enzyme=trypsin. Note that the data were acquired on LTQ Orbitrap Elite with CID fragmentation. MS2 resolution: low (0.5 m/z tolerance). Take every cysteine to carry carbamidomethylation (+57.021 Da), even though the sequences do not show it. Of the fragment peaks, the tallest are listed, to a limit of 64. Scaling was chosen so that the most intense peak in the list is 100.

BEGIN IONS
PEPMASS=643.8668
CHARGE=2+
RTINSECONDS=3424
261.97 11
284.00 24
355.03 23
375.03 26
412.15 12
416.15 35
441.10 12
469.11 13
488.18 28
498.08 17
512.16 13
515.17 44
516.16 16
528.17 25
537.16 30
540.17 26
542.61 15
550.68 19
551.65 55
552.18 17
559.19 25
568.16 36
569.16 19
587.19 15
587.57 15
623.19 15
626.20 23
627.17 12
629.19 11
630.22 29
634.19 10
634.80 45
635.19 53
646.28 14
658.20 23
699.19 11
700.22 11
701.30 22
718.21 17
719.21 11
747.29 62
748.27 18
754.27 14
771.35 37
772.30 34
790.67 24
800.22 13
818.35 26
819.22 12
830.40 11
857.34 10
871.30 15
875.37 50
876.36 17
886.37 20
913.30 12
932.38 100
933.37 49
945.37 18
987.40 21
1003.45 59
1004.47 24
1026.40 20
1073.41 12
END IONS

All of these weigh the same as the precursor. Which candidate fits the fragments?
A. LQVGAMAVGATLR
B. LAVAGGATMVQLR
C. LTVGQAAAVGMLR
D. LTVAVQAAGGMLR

It is B, LAVAGGATMVQLR.

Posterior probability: 99%
Peak annotations: 416.15: y3, 515.17: y4, 646.28: y5, 747.29: y6, 818.35: y7, 875.37: y8, 932.38: y9, 1003.45: y10, 551.65: y11++, 587.19: y12++, 284.00: b3, 355.03: b4, 412.15: b5, 469.11: b6, 540.17: b7, 871.30: b10, 629.19: y5-NH3, 857.34: y8-H2O, 623.19: b8-H2O, 754.27: b9-H2O, 635.19: prec-H2O++, 516.16: y4 isotope, 748.27: y6 isotope, 819.22: y7 isotope, 876.36: y8 isotope, 933.37: y9 isotope, 1004.47: y10 isotope